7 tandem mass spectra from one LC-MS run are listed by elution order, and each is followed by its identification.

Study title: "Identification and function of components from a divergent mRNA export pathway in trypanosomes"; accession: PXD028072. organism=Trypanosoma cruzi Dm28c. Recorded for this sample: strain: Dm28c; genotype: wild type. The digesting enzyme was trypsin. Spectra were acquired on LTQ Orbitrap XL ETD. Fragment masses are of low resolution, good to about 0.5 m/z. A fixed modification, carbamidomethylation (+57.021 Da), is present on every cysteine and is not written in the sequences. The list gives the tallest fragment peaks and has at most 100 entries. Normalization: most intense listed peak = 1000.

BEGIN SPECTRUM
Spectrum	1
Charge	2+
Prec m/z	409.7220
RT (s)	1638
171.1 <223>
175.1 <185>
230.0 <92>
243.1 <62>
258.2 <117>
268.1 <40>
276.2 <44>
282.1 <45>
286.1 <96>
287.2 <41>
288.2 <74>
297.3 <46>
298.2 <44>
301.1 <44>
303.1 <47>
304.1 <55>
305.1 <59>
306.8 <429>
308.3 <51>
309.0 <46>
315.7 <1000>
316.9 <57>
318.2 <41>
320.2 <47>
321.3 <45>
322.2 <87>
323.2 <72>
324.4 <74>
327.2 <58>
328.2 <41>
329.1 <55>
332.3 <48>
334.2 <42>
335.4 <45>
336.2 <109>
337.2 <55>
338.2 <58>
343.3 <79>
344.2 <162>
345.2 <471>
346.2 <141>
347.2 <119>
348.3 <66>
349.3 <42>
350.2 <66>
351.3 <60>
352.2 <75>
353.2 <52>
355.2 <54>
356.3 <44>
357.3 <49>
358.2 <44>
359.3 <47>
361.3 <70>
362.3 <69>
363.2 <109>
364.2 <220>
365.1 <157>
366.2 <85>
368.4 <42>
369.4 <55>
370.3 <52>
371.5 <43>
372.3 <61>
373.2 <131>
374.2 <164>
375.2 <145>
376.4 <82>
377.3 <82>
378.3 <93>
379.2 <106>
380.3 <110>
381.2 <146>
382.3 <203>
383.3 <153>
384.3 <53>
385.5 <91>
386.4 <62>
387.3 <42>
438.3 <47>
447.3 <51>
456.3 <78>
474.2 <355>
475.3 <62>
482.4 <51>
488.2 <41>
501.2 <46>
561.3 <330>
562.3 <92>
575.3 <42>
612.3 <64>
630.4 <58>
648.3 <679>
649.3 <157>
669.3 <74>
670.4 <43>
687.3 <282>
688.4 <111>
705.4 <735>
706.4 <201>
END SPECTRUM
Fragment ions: 705.4: y7; 648.3: y6; 345.2: y3 or b4; 474.2: y4; 561.3: y5; 687.3: y7-H2O; 171.1: b2; 706.4: y7 M+1; 175.1: y1; 649.3: y6 M+1; 258.2: b3; 562.3: y5 M+1; 288.2: y2; 475.3: y4 M+1; 630.4: y6-H2O
Matches: {"IGSSEGLR": 0.90, "IGSSEGIR": 0.10}
Leucine and isoleucine cannot be told apart here.
Calculated mass: 817.4294 Da | Cleavages seen: 6 of 7 | Neutral mass: 817.429 Da | Order taken from the database: E5-G6

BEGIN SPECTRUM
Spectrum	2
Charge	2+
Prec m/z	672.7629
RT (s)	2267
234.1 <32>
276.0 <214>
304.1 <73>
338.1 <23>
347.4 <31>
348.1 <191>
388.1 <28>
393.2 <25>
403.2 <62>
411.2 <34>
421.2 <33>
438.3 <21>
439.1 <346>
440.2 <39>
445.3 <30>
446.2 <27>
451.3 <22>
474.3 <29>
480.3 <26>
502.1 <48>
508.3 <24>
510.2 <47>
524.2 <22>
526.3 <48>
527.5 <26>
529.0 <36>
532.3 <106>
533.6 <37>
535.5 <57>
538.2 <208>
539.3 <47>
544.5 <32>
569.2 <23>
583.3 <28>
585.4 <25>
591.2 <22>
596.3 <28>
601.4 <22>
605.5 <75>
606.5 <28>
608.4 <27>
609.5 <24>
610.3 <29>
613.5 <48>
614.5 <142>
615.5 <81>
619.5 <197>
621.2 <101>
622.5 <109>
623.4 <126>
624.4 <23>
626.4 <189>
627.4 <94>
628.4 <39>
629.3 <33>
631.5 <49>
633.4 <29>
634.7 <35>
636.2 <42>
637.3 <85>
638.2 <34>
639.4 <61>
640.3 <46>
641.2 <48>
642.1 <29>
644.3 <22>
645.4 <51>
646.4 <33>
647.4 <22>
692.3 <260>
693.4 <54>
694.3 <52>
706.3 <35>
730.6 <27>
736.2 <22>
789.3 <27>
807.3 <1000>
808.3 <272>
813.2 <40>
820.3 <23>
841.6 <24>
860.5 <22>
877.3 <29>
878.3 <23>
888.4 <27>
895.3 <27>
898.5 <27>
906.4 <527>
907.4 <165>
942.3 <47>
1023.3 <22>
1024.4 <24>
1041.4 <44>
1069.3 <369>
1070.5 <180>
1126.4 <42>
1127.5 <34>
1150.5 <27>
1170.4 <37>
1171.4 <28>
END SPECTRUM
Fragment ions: 807.3: y6; 906.4: y7; 1069.3: y8; 439.1: b3; 808.3: y6 M+1; 692.3: y5; 276.0: b2; 538.2: b4; 1070.5: y8 M+1; 907.4: y7 M+1; 532.3: y4; 304.1: y2; 403.2: y3; 693.4: y5 M+1; 539.3: b4 M+1; 942.3: b7; 510.2: a4; 1041.4: b8; 813.2: b6; 440.2: b3 M+1; 1170.4: b9; 411.2: a3; 421.2: b3-H2O; 1171.4: b9 M+1; 789.3: y6-H2O; 888.4: y7-H2O; 1023.3: b8-H2O
Matches: {"DCYVDCEVER": 0.99}
Calculated mass: 1343.5122 Da | Cleavages seen: 8 of 9 | Neutral mass: 1343.511 Da | Order taken from the database: D1-C2

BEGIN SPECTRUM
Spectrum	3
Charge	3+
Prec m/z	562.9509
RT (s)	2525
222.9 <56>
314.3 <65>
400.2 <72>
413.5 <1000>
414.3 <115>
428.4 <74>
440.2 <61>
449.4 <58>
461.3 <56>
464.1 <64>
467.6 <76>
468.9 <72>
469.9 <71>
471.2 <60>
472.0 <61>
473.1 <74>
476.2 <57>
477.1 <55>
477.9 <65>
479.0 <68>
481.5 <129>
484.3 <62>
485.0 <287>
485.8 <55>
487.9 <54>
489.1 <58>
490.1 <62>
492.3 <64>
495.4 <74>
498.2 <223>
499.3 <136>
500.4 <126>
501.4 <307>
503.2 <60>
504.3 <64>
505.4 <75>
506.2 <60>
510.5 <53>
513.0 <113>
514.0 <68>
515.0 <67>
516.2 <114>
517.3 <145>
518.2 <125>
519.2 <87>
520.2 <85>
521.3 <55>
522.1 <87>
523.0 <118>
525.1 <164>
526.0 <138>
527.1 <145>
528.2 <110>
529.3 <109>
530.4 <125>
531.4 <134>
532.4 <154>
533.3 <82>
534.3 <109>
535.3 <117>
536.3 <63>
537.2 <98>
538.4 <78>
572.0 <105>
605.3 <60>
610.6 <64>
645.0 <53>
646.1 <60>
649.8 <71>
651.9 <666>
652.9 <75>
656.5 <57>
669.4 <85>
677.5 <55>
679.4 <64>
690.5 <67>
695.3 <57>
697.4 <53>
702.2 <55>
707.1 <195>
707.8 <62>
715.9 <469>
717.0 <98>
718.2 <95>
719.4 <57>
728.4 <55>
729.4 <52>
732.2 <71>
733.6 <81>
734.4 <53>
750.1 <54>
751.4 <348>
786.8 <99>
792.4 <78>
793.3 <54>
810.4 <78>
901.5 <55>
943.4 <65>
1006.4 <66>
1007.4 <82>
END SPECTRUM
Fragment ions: 651.9: y10++; 715.9: y11++; 751.4: y12++; 501.4: y12+++; 525.1: y13+++; 527.1: b6-H2O; 572.0: y9++; 786.8: y13++; 400.2: y3
Matches: {"GGAAQCWTLDVKPQR": 0.99}
Calculated mass: 1685.8308 Da | Cleavages seen: 6 of 14 | Neutral mass: 1685.831 Da | Order taken from the database: W7-K12, P13-R15

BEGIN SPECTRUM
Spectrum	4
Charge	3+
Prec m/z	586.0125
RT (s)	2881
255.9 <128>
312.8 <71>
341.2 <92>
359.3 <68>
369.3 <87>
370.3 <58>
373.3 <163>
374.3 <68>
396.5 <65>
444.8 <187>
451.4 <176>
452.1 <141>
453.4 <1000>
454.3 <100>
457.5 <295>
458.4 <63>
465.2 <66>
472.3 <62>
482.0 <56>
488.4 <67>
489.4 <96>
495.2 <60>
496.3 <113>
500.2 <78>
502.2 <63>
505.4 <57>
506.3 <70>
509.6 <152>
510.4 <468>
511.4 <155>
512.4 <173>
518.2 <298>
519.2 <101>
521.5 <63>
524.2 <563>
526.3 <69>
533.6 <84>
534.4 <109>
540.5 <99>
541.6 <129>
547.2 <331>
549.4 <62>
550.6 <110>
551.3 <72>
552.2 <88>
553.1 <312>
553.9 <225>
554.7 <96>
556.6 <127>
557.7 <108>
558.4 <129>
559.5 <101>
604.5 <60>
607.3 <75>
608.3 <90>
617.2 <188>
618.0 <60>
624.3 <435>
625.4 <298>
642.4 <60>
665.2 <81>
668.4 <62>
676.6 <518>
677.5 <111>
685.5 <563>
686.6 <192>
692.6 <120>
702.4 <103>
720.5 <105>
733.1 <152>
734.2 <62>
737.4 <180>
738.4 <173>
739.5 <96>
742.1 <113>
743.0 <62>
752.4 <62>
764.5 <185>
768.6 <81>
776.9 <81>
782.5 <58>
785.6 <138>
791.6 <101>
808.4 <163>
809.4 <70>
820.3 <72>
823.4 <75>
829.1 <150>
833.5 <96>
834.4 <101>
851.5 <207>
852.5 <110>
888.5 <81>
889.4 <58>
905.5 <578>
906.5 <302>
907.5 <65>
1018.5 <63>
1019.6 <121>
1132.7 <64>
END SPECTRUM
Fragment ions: 453.4: y8++; 905.5: y8; 524.2: b5 or y14+++; 685.5: y12++; 676.6: y12-H2O++; 510.4: y4 or b10++; 624.3: y5; 553.1: y15+++; 906.5: y8 M+1; 851.5: b8; 617.2: y11++; 737.4: y6; 373.3: y3; 808.4: y7; 733.1: b14-H2O++ or y13-H2O++; 829.1: y15++; 785.6: y14++; 255.9: y4++; 1019.6: b10; 692.6: b13++; 496.3: a5; 742.1: y13++ or b14++; 852.5: b8 M+1; 720.5: b7-H2O or y6-NH3; 791.6: b15++; 833.5: b8-H2O; 369.3: y6++ or b4-H2O; 888.5: y8-NH3; 312.8: y5++; 809.4: y7 M+1; 506.3: b5-H2O; 1132.7: b11; 1018.5: y9; 782.5: b15-H2O++; 889.4: y8-NH3 M+1
Matches: {"VSSIHTILPALNHVVR": 0.99}
Calculated mass: 1755.0155 Da | Cleavages seen: 12 of 15 | Neutral mass: 1755.016 Da | Order taken from the database: S3-I4, T6-I7

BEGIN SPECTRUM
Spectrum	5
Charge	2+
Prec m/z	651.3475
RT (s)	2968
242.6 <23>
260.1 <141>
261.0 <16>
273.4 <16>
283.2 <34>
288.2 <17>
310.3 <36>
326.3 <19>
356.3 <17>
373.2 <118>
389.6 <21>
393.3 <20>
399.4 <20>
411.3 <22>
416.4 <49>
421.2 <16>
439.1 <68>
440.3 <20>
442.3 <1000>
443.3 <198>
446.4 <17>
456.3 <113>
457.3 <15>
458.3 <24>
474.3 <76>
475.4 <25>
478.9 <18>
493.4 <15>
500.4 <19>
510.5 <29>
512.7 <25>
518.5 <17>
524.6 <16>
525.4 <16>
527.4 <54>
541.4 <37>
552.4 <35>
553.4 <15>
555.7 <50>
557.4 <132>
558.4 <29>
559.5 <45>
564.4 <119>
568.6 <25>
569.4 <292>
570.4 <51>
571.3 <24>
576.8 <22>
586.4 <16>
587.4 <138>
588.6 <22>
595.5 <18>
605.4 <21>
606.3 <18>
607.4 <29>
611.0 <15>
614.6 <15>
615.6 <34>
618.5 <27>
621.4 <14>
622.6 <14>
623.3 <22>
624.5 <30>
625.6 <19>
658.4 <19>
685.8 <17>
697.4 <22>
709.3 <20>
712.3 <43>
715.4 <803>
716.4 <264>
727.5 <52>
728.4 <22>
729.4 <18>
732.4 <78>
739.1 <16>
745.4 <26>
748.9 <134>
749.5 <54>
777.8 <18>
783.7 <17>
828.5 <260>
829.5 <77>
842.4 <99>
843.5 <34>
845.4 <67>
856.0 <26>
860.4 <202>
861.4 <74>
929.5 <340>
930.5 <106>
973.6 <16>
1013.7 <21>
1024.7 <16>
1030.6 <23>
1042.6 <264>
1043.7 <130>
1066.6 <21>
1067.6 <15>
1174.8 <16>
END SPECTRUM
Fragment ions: 442.3: y4; 715.4: y7; 929.5: y9; 569.4: b5-H2O; 1042.6: y10; 716.4: y7 M+1; 828.5: y8; 860.4: b8; 443.3: y4 M+1; 260.1: b2; 587.4: b5; 557.4: y5; 1043.7: y10 M+1; 373.2: b3; 456.3: b4-H2O or y9-H2O++; 930.5: y9 M+1; 842.4: b8-H2O; 829.5: y8 M+1; 474.3: b4; 861.4: b8 M+1; 727.5: b7-H2O; 558.4: y5 M+1; 745.4: b7; 475.4: b4 M+1; 697.4: y7-H2O
Matches: {"MQLTIASDPGIR": 0.99}
Calculated mass: 1300.6809 Da | Cleavages seen: 6 of 11 | Neutral mass: 1300.680 Da | Order taken from the database: M1-Q2, A6-S7, P9-R12

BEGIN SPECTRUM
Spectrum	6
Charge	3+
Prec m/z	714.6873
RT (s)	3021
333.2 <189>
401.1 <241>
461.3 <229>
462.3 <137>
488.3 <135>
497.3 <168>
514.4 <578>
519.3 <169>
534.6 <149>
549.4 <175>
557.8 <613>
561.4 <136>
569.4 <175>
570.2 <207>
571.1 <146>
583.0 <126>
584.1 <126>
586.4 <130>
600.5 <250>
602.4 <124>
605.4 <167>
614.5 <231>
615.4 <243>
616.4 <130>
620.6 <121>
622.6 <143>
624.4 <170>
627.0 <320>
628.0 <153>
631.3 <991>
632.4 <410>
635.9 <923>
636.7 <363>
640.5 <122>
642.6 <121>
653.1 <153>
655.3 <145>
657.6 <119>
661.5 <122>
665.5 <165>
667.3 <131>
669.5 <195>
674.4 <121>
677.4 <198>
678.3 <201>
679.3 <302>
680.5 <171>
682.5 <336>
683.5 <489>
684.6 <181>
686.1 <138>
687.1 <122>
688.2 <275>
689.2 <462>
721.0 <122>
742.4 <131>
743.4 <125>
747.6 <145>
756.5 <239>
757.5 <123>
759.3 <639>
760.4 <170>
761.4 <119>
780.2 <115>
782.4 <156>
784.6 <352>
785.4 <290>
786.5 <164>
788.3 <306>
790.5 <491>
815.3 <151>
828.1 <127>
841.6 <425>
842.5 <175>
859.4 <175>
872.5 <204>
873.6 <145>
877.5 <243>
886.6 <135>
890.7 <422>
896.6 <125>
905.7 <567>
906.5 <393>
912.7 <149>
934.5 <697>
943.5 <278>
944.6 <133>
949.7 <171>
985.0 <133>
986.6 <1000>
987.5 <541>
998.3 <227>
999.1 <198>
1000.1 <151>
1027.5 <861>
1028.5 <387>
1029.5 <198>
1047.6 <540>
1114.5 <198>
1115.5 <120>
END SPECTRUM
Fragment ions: 631.3: y5; 635.9: b11++; 759.3: y6; 905.7: b16++; 841.6: b15++; 632.4: y5 M+1; 943.5: y8; 600.5: b10++; 756.5: b13++; 461.3: y3; 872.5: y7; 333.2: y2; 949.7: y16++; 760.4: y6 M+1; 665.5: y11++; 873.6: y7 M+1; 944.6: y8 M+1; 780.2: y13++
Matches: {"MIMAHQTQEEALQGLQWK": 0.99}
Calculated mass: 2141.0398 Da | Cleavages seen: 9 of 17 | Neutral mass: 2141.040 Da | Order taken from the database: M1-I2, M3-H5, Q6-T7, Q8-E10, G14-L15, W17-K18

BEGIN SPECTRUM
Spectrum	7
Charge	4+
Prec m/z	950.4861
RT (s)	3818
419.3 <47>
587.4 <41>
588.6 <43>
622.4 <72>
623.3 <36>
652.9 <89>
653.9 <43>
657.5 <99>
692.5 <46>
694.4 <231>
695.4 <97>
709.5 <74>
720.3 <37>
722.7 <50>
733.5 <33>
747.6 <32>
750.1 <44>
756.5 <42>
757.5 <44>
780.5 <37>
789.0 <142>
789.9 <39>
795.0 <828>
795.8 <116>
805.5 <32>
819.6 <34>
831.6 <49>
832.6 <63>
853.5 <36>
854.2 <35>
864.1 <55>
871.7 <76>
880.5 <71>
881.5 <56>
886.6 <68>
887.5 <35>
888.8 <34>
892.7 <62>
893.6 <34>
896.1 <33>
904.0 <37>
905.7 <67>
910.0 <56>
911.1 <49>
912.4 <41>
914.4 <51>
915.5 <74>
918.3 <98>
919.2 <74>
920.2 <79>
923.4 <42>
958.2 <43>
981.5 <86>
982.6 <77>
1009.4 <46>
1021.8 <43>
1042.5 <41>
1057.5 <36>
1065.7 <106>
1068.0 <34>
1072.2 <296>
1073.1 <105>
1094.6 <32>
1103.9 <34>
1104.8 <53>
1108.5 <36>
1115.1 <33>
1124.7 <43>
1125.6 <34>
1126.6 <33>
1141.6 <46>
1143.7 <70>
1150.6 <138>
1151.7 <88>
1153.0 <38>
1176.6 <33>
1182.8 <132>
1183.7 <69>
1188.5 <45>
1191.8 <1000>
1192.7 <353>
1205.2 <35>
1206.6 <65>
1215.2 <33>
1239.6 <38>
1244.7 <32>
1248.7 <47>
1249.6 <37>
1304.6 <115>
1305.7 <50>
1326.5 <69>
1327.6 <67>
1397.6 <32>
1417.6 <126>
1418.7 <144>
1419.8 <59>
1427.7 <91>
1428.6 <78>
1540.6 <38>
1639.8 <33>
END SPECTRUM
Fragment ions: 1191.8: y23++; 795.0: y23+++; 1072.2: y20++; 789.0: y23-H2O+++ or y23-NH3+++; 1182.8: y23-H2O++; 1417.6: b14; 1304.6: b13 or y25++; 1065.7: y31-H2O+++; 652.9: b13++; 981.5: b10; 419.3: y3
Matches: {"ALASDEPPAEPLLIPAATEGNGLQGATLEPANRDPFR": 0.85, "anything else": 0.15}
Calculated mass: 3797.9224 Da | Cleavages seen: 5 of 36 | Neutral mass: 3797.915 Da | Order taken from the database: A1-E10, P11-L13, P15-A17, T18-D34, P35-R37